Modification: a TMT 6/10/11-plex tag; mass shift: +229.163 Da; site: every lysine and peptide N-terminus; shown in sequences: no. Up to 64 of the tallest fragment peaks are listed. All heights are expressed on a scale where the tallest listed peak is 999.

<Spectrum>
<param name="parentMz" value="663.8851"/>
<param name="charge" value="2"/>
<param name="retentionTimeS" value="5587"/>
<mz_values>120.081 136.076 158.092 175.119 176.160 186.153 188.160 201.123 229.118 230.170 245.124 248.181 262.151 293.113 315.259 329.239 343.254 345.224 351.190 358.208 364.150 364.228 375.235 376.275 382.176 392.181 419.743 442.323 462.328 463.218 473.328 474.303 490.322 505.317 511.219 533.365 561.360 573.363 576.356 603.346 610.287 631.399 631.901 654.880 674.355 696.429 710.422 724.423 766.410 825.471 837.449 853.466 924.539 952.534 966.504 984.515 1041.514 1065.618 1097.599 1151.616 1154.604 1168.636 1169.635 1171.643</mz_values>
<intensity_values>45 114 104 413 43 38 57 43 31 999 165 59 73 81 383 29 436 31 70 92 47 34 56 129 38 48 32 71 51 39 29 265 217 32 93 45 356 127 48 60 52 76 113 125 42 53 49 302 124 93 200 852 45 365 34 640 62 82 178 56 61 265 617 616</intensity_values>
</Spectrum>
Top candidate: IFAYEVLSR
Confidence: secure, 99%
Runners-up: none found
Monoisotopic mass: 1325.7546 Da | Precursor mass error: +0.8 ppm | Matched intensity: 71% | Bonds covered: 8 of 8 | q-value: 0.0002 | Measured neutral mass: 1325.756 Da
Peak assignments:
  120.08 imm F
  136.08 imm Y
  158.09 y1-NH3
  175.12 y1
  201.12 int LS
  229.12 int EV
  230.17 cleaved tag
  245.12 y2-NH3
  262.15 y2
  293.11 int YE
  315.26 a1
  343.25 b1
  358.21 y3-NH3
  364.15 int AYE
  375.24 y3
  382.18 int FAY
  392.18 int YEV
  462.33 a2
  463.22 int AYEV
  474.30 y4
  490.32 b2
  511.22 int FAYE
  533.37 a3
  561.36 b3
  603.35 y5
  654.88 p-H2O^2
  696.43 a4
  724.42 b4
  766.41 y6
  825.47 a5
  837.45 y7
  853.47 b5
  924.54 a6
  952.53 b6
  966.50 y8-H2O
  984.52 y8
  1065.62 b7

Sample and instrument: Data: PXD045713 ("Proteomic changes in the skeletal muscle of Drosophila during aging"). This one is from Drosophila melanogaster. Recorded for this sample: run type: fraction series; strain: w1118; material: thorax (skeletal muscle), male; mixed conditions: age 1 week and 8 weeks; fraction: 13. Protease for the digest: trypsin. How were the spectra acquired? On Orbitrap Fusion, using HCD.